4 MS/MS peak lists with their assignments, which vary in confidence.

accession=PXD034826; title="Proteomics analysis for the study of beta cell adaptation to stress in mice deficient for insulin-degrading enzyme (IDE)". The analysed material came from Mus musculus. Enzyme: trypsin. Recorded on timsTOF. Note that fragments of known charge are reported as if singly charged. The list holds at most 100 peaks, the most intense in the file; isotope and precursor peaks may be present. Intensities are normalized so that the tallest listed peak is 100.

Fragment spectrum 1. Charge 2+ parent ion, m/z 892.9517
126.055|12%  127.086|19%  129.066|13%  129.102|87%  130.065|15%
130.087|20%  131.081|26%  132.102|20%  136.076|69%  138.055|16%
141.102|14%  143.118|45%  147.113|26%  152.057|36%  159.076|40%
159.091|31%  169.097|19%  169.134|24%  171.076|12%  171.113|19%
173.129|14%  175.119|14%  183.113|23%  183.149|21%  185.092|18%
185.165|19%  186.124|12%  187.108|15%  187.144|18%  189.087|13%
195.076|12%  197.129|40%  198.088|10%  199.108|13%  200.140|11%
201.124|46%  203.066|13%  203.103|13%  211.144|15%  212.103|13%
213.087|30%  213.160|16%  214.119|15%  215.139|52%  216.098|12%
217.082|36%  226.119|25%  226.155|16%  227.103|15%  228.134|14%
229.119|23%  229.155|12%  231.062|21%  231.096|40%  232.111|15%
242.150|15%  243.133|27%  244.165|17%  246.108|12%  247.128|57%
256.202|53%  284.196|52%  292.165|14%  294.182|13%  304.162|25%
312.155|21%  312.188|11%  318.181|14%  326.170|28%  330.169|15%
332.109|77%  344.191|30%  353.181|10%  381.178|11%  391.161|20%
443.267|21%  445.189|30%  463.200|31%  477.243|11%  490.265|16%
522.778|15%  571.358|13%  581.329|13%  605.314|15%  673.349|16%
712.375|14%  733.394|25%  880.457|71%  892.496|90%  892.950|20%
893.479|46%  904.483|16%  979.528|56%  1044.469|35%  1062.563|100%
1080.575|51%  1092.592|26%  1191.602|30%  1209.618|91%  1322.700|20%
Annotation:
132.102,y1
247.128,y2
463.200,y4
159.076,b2
246.108,b3
733.394,b7
880.457,b8
979.528,b9
490.265,b9++
1080.575,b10
1209.618,b11
605.314,b11++
1322.700,b12
712.375,b13++
229.119,y2-H2O
445.189,y4-H2O
391.161,b4-H2O
1062.563,b10-H2O
1191.602,b11-H2O
131.081,a2
892.950,precursor++
312.155,int VTE-H2O
330.169,int VTE
332.109,int TDD
443.267,int PVFV
136.076,Y immonium
Top candidate: SASYKPVFVTEITDDL
ID confidence: 0.99
Modified residues: none
Molecular formula: C81H125N17O28
Precursor error: +0.5 ppm
Protein match: Staphylococcal nuclease domain-containing protein 1 (Snd1, Q78PY7)
Termini: one end was not made by the enzyme
Residues whose order the peaks leave open: S1-A2, Y4-V7

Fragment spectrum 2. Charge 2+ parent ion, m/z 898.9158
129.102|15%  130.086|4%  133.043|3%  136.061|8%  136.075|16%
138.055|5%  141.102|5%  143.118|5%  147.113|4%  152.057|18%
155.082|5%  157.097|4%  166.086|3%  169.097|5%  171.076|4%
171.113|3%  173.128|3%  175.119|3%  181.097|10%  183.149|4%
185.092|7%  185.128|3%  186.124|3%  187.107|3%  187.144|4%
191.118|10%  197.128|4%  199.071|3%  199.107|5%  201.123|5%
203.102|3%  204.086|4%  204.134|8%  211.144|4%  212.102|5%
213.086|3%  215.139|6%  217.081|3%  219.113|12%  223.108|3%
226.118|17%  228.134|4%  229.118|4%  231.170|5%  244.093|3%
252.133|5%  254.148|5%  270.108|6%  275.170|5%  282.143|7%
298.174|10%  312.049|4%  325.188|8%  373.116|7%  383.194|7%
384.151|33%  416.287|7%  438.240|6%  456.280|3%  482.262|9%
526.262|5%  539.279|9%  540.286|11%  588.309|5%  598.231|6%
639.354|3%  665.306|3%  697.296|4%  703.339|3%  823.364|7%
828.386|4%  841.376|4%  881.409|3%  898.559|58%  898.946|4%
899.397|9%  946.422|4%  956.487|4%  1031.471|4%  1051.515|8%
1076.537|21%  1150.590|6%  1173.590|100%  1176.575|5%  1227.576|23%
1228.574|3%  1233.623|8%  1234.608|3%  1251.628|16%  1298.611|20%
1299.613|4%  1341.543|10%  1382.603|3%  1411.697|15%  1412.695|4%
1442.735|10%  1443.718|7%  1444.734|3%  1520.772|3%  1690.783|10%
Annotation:
231.170,y2
456.280,y4
828.386,y7
956.487,y8
1176.575,y10
219.113,b2
1341.543,b12
191.118,a2
133.043,C(cam) immonium
136.075,Y immonium
Top candidate: FATDGEGYKPC[Carbamidomethyl]DPQVI
ID confidence: 0.65

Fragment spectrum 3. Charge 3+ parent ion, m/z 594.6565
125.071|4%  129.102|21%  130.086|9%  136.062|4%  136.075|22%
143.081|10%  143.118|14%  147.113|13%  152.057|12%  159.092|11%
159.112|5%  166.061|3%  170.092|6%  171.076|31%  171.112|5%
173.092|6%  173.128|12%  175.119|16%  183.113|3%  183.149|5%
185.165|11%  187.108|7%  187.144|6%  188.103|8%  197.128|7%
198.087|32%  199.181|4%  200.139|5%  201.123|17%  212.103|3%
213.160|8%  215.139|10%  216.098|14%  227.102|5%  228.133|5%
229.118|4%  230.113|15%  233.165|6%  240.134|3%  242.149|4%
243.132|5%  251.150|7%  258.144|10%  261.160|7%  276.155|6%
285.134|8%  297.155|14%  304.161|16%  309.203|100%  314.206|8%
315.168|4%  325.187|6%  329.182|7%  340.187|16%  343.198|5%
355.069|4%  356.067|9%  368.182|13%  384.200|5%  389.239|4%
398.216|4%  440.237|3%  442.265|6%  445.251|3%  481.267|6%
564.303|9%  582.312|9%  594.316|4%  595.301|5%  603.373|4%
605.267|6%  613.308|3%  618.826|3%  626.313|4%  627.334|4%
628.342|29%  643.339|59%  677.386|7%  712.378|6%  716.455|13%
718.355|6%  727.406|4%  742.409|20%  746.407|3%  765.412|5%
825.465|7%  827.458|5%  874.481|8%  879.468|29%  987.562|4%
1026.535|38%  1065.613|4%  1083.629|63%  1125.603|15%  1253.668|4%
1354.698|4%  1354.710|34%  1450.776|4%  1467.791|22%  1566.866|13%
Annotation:
175.119,y1
304.161,y2
643.339,y5
742.409,y6
879.468,y7
440.237,y7++
1026.535,y8
1125.603,y9
1253.668,y10
627.334,y10++
1354.710,y11
1467.791,y12
1566.866,y13
827.458,y14++
216.098,b2
315.168,b3
626.313,y5-NH3
618.826,y10-NH3++
1450.776,y12-NH3
198.087,b2-H2O
297.155,b3-H2O
188.103,a2
314.206,int VIT
325.187,int ITQ-H2O
329.182,int TQV
340.187,int PLE
343.198,int ITQ
384.200,int VFH
442.265,int VITQ
Top candidate: [Carbamidomethyl]-ASVITQVFHVPLEER
ID confidence: 0.80

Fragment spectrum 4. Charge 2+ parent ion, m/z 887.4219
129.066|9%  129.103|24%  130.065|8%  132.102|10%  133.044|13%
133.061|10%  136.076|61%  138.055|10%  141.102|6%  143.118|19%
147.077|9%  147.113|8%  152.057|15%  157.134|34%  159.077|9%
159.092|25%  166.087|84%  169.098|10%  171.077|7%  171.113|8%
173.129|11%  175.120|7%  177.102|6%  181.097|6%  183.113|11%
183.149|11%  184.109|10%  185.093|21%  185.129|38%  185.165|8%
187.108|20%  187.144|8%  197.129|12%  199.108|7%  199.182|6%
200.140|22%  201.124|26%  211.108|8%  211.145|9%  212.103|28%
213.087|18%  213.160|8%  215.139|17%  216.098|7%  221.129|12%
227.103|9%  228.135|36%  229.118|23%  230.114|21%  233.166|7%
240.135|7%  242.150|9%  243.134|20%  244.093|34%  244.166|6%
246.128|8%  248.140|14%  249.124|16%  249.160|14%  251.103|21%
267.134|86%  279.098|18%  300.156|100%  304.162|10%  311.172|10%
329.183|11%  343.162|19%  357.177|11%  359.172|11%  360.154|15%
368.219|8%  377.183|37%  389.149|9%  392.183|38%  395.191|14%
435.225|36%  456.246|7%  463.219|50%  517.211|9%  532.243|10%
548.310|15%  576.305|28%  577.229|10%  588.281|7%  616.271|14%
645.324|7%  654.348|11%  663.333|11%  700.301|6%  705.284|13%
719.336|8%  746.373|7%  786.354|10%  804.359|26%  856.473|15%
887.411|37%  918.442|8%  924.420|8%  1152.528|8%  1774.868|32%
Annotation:
166.087,y1
267.134,y2
395.191,y3
185.129,b2
300.156,b3
463.219,b4
576.305,b5
663.333,b6
924.420,b8
1152.528,b10
249.124,y2-H2O
377.183,y3-H2O
719.336,y6-H2O
645.324,b6-H2O
746.373,b7-H2O
157.134,a2
435.225,a4
548.310,a5
311.172,int VQT-H2O
329.183,int VQT
343.162,int DQV
357.177,int IDQ
389.149,int C[Carbamidomethyl]ID
392.183,int LDY
456.246,int IDQV
517.211,int C[Carbamidomethyl]IDQ
133.044,C(cam) immonium
136.076,Y immonium
Top candidate: ALDYLSTC[Carbamidomethyl]IDQVQTF
ID confidence: 0.99
Modified residues: carbamidomethylation on C8
Molecular formula: C78H120N18O27S
Precursor error: +0.1 ppm
Protein match: Coatomer subunit beta (Copb1, Q9JIF7)
Termini: one end was not made by the enzyme
Residues whose order the peaks leave open: A1-L2, T7-C8, I9-D10, Q11-V12